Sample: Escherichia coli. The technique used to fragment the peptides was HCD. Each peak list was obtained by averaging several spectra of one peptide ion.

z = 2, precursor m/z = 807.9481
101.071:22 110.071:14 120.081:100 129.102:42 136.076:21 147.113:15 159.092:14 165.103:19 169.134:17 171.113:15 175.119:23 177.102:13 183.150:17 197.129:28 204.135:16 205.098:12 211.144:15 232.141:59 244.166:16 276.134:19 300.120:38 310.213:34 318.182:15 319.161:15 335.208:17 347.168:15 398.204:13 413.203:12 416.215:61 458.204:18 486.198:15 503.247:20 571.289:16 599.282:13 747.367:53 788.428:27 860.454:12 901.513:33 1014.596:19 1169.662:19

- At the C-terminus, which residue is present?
  K (lysine).

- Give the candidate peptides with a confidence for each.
  1. LGFQPVLLPFSPN(deam)GK - 0.99

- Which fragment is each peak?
  147.113 y1, 204.135 y2, 319.161 y3, 416.215 y4, 503.247 y5, 747.367 y7, 860.454 y8, 1169.662 y11, 171.113 b2, 318.182 b3, 129.102 y1-H2O, 398.204 y4-H2O, 300.120 SPN(deam) internal, 310.213 PVL internal, 101.071 Imm-Q, 120.081 Imm-F

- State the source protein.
  D-2-hydroxyglutarate dehydrogenase (ydiJ, P77748), residues 815 to 829.